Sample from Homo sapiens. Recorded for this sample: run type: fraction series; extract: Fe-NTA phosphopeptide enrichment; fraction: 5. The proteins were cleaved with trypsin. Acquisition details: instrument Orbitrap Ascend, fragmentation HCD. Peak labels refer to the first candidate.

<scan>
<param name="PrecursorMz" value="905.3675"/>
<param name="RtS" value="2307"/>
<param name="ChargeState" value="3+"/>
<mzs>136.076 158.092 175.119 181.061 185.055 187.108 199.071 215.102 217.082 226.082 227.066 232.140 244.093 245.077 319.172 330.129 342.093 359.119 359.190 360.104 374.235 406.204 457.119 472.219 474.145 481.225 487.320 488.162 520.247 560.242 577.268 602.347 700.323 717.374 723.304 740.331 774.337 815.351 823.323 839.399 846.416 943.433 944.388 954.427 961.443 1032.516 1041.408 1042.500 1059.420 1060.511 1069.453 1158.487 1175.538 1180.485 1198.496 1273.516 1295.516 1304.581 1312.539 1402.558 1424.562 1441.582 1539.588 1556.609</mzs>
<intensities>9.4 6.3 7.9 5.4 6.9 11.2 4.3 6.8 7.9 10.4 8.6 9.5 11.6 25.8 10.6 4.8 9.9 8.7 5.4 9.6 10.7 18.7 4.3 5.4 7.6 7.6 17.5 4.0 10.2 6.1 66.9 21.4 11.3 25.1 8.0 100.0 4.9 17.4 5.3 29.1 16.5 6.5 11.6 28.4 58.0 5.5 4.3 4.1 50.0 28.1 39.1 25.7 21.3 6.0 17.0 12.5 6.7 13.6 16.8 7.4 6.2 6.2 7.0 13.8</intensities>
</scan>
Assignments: 175.119: y1 +R; 232.140: y2 +G; 319.172: y3 +S; 406.204: y4 +S; 520.247: y5 +N; 577.268: y6 +G; 740.331: y7 +Y; 839.399: y8 +V; 954.427: y9 +D; 1069.453: y10 +D; 1198.496: y11 +E; 1312.539: y12 +N; 1441.582: y13 +E; 1556.609: y14 +D; 700.323: b3 +(tmtpro)-S(ph)ID; 815.351: b4 +D; 944.388: b5 +E; 1059.420: b6 +D; 1158.487: b7 +V; 1273.516: b8 +D; 1402.558: b9 +E; 158.092: y1-NH3; 560.242: y6-NH3; 723.304: y7-NH3; 1180.485: y11-H2O; 1295.516: y12-NH3; 1424.562: y13-NH3; 1539.588: y14-NH3; 487.320: b2-H3PO4; 602.347: b3-H3PO4; 717.374: b4-H3PO4; 846.416: b5-H3PO4; 961.443: b6-H3PO4; 1041.408: b6-H2O; 1060.511: b7-H3PO4; 1175.538: b8-H3PO4; 1304.581: b9-H3PO4; 187.108: internal-DV-CO; 215.102: internal-DV; 217.082: internal-DE-CO; 226.082: internal-EN-H2O; 227.066: internal-DE-H2O; 244.093: internal-EN; 245.077: internal-DE; 330.129: internal-DVD; 342.093: internal-DDE-H2O; 359.119: internal-DEN; 360.104: internal-DDE; 474.145: internal-NEDD; 488.162: internal-DENE; 136.076: imm(Y)
Peptide candidates:
  (tmtpro)-S(ph)IDDEDVDENEDDVYGNSSGR - 0.99
PTMs: a TMTpro tag on the N-terminus and phosphorylation on S1; Monoisotopic mass: 2713.0837 Da; Error: -1.1 ppm; Backbone bonds with an ion: 18 of 20; Neutral mass: 2713.081 Da; Residues whose order the peaks leave open: S1-D3